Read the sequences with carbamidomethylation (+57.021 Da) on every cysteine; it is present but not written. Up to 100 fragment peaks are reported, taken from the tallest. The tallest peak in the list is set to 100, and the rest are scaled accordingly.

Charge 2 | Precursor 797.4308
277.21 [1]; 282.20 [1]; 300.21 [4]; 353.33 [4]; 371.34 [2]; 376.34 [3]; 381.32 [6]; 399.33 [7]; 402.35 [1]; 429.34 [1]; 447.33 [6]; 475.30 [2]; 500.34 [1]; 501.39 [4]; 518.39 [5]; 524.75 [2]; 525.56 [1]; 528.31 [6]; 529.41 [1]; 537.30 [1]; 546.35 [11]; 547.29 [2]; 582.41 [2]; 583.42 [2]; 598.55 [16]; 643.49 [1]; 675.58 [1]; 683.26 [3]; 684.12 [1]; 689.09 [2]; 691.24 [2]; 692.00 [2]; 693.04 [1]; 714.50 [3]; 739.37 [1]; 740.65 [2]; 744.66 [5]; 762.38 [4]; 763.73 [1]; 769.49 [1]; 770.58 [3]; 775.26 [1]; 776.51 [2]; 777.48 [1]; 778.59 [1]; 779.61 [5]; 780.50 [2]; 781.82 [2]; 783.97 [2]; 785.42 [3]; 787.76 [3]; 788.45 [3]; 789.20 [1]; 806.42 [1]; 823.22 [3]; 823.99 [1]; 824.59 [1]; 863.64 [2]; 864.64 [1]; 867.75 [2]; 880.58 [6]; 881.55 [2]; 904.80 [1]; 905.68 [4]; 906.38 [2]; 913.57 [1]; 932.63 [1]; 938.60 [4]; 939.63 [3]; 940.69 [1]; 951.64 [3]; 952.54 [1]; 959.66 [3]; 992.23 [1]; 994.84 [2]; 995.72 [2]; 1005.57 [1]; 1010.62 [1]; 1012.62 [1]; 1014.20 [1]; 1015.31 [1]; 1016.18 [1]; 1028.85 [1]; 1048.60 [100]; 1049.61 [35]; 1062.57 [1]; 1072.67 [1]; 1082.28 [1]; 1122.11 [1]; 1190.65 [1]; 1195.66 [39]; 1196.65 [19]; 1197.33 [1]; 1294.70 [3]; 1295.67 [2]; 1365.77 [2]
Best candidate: EVAVFPAPFVTSTTK [99%]
PTMs: none; Chemical formula: C75H116N16O22; Theoretical neutral mass: 1592.8450 Da; Mass error: +1.3 ppm; Share of listed intensity explained: 67%; Bond coverage: 5 of 14; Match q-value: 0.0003
Peak annotations: 300.21 -> b3 | 371.34 -> a4 | 381.32 -> b4-H2O | 399.33 -> b4 | 518.39 -> a5 | 524.75 -> y10^2+ | 528.31 -> b5-H2O | 529.41 -> b5-H2O iso1 | 546.35 -> b5 | 547.29 -> b5 iso1 | 598.55 -> y11^2+ | 714.50 -> b7 | 788.45 -> precursor-H2O^2+ | 880.58 -> y8 | 881.55 -> y8 iso1 | 951.64 -> y9 | 952.54 -> y9 iso1 | 1048.60 -> y10 | 1049.61 -> y10 iso1 | 1195.66 -> y11 | 1196.65 -> y11 iso1 | 1294.70 -> y12 | 1295.67 -> y12 iso1

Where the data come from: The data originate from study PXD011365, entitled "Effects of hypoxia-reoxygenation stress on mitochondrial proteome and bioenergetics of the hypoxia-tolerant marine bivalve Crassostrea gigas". This one is from Magallana gigas. The sample: material: gill mitochondria; extract: phosphoprotein-enriched mitochondrial proteins. The protease here was trypsin. Method used for fragmentation: CID. Fragment tolerance: 0.5 m/z.